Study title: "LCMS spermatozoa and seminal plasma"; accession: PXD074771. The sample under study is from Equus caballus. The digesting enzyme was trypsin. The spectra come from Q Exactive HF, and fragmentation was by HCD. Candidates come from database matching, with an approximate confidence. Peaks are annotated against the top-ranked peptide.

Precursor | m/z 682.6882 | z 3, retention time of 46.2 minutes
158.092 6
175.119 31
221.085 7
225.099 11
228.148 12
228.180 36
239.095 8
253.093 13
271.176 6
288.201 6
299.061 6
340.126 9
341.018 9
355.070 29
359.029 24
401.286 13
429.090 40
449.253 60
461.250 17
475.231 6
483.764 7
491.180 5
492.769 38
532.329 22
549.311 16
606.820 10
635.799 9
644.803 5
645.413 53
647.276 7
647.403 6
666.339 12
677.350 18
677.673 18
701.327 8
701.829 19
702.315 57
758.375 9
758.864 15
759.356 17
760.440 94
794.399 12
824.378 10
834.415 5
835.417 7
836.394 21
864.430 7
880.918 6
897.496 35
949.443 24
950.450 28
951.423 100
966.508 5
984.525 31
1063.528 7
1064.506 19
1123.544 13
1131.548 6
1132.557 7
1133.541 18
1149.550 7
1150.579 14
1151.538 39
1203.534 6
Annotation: 158.092 is y1-NH3 | 175.119 is y1 | 225.099 is internal-SH | 253.093 is internal-HD | 271.176 is y2-NH3 | 288.201 is y2 | 340.126 is internal-SHD | 401.286 is y3 | 449.253 is y7++ | 475.231 is b7++ | 483.764 is y8-H2O++ | 491.180 is internal-PYDD | 492.769 is y8++ | 532.329 is y4 | 549.311 is y9++ | 606.820 is y10++ | 645.413 is y5 | 701.327 is b11++ | 760.440 is y6 | 794.399 is y13++ | 834.415 is b6 | 897.496 is y7 | 949.443 is b7 | 950.450 is b7 13C | 984.525 is y8 | 1131.548 is b9-H2O | 1132.557 is b9-H2O 13C | 1149.550 is b9
Top hit: [+26.0157]-YLRPYDDISHDLMLLR
Match confidence: favoured, 70%
Observed mass: 2045.043 Da